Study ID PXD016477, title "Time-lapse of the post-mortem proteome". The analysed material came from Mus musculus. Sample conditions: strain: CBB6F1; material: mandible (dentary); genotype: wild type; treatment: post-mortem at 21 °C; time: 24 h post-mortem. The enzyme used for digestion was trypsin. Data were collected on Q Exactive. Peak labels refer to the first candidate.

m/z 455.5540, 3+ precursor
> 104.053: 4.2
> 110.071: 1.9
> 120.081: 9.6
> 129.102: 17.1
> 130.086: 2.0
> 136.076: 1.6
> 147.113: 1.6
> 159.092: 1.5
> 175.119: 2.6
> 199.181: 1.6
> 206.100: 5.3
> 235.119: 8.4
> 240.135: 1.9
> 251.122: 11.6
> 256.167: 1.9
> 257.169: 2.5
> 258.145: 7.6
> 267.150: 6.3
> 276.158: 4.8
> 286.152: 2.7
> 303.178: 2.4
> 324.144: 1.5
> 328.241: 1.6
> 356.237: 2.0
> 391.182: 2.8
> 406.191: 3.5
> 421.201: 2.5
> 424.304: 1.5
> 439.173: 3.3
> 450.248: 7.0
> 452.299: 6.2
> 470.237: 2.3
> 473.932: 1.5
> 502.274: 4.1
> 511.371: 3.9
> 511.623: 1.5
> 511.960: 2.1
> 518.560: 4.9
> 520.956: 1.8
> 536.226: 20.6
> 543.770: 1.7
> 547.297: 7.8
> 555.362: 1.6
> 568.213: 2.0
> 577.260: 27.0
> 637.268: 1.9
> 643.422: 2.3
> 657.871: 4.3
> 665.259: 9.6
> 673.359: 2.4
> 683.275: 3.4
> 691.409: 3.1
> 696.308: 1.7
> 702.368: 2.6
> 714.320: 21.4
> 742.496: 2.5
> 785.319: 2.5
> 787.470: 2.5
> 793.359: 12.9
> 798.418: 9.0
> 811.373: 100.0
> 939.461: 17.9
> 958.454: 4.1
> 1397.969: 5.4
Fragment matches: y1 +K 147.113 | y2 +E 276.158 | y3 +D 391.182 | y4 +W 577.260 | y5 +H 714.320 | y6 +P 811.373 | y6^2 406.191 | y7 +K 939.461 | y7^2 470.237 | y8^2 +F 543.770 | y1-H2O 129.102 | y1-NH3 130.086 | y2-H2O 258.145 | y5-H2O 696.308 | y6-H2O 793.359 | a2 251.122 | internal-PH 235.119 | internal-HW 324.144 | internal-PHW 421.201 | internal-HWD 439.173 | internal-PHWD 536.226 | internal-HWDE 568.213 | immonium M 104.053 | immonium H 110.071 | immonium F 120.081 | immonium W 159.092
Call: MFFKPHWDEK
Confidence in the match: very high
Other contenders: none
Formula: C66H89N15O15S | Calculated mass: 1363.6383 Da | Error: +1.3 ppm | Matched intensity: 69% | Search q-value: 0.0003 | Taxon: Mus musculus | Termini: one end was not made by the enzyme | Order not fixed by the main ion series: M1-F2